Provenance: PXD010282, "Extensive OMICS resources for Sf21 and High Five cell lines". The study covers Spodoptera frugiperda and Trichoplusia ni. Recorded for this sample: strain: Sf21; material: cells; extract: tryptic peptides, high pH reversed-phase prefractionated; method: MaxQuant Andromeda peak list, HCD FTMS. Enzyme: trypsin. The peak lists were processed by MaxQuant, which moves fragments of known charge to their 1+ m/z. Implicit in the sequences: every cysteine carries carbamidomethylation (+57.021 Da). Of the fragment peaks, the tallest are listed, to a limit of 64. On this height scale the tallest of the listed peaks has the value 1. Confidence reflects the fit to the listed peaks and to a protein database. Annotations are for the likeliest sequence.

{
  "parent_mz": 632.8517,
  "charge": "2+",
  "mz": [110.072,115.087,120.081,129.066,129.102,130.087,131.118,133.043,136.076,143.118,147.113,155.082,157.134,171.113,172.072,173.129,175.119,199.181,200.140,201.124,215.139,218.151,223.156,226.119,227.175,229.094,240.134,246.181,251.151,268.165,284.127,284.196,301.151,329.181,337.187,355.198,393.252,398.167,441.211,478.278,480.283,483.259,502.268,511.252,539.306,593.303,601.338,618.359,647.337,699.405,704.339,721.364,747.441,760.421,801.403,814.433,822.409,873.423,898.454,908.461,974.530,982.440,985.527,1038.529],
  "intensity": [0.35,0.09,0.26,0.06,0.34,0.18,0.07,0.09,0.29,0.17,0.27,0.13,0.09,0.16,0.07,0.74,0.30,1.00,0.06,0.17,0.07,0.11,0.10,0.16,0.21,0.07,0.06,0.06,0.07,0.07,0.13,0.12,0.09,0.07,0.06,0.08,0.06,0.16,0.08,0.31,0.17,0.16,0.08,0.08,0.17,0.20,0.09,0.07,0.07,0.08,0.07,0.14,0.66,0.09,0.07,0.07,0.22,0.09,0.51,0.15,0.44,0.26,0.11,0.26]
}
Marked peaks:
a2 199.18
y7 747.44
y10-CH4SO 974.53
y1-H2O 129.10
y1 147.11
y10 1038.53
Imm-F 120.08
b2 227.18
y1-NH3 130.09
y4 480.28
b3 284.20
internal PGLSFV 601.34
internal PGLS 355.20
y10-NH3²⁺ 511.25
internal PGLSF 502.27
internal PGL 268.17
y2 246.18
y3 393.25
Candidate: IIGSM[+15.9949]PGLSFVK, 0.99
Molecular formula: C58H97N13O16S; Mass error: -0.7 ppm; Matched intensity: 39%; Cleavages seen: 7 of 11; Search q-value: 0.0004; Measured neutral mass: 1263.689 Da